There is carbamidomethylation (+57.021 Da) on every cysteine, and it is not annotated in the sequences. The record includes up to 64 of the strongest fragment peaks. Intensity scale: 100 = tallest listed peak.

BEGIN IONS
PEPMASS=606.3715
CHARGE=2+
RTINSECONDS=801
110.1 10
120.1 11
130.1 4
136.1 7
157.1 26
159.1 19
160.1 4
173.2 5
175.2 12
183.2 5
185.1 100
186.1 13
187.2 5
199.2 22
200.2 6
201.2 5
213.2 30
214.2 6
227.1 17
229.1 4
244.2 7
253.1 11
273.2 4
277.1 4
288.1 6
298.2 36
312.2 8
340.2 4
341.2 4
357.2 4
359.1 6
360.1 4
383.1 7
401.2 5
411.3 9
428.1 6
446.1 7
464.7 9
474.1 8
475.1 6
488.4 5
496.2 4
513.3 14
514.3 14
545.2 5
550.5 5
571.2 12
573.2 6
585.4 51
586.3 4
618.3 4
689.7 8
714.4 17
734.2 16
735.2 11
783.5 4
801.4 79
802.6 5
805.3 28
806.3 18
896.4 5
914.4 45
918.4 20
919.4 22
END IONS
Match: ALLLSEPSLLR
Est. probability: 99%
Close rivals: none
Modified residues: none
Formula: C55H98N14O16
Precursor error: -0.1 ppm
Intensity explained: 46%
Measured neutral mass: 1210.728 Da
Identified fragments: 175.2 y1 | 288.1 y2 | 488.4 y4 | 585.4 y5 | 714.4 y6 | 801.4 y7 | 914.4 y8 | 514.3 y9++ | 185.1 b2 | 298.2 b3 | 411.3 b4 | 157.1 a2 or y1-H2O | 586.3 y5 13C

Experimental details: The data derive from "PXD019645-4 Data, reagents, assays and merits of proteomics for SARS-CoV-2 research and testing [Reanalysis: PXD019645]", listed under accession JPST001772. Digestion was done with trypsin. Instrument = Orbitrap Fusion Lumos. Expect fragment mass errors of up to 0.5 m/z.